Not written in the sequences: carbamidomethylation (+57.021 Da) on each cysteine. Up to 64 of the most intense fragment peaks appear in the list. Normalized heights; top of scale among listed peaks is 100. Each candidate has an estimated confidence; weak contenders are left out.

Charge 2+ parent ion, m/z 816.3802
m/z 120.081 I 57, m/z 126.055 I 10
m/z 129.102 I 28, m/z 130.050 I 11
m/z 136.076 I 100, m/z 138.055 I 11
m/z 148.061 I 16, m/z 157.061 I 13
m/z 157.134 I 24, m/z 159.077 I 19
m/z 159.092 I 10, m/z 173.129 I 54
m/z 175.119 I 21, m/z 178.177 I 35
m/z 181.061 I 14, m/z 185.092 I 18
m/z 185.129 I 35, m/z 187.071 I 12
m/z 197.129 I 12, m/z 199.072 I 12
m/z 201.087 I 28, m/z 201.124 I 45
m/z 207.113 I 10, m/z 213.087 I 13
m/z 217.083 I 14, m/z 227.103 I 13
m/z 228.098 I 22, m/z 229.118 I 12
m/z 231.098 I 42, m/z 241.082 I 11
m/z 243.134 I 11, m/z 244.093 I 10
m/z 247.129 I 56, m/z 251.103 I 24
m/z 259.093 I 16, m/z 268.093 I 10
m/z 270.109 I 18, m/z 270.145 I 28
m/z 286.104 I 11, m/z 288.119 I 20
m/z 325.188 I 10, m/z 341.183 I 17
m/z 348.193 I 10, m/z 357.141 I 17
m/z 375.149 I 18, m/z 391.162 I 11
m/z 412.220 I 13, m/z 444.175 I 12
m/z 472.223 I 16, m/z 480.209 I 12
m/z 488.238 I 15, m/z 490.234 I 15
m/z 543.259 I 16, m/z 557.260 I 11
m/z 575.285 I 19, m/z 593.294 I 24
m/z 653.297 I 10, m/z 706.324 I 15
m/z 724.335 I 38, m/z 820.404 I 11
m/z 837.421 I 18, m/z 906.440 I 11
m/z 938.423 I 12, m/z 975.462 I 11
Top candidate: LAYSSAMLSSAESSLD
ID confidence: good, 90%
Alternative assignments: -
Elemental formula: C68H110N16O28S
Monoisotopic mass: 1630.7396 Da
Precursor mass error: +3.8 ppm
Bonds covered: 6 of 15
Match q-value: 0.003
Peptide ends: one end was not made by the enzyme
Residues the ladder does not order: L1-A2, S4-A6, S9-S14, L15-D16
Assignments: [(136.076, "imm Y"), (157.134, "a2+"), (185.129, "b2+"), (229.118, "y2-H2O+"), (247.129, "y2+"), (270.109, "internal-SAE-H2O"), (288.119, "internal-SAE"), (348.193, "b3+"), (375.149, "internal-SSAE"), (575.285, "b6-H2O+"), (593.294, "b6+"), (706.324, "b7-H2O+"), (724.335, "b7+"), (837.421, "b8+"), (906.440, "b9-H2O+")]

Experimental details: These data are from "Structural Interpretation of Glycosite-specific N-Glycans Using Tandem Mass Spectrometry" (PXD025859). Conditions of this sample: organism: Mus musculus; material: brain; treatment: sialidase. The sample was digested using trypsin. Acquisition details: instrument Orbitrap Fusion Lumos, fragmentation HCD.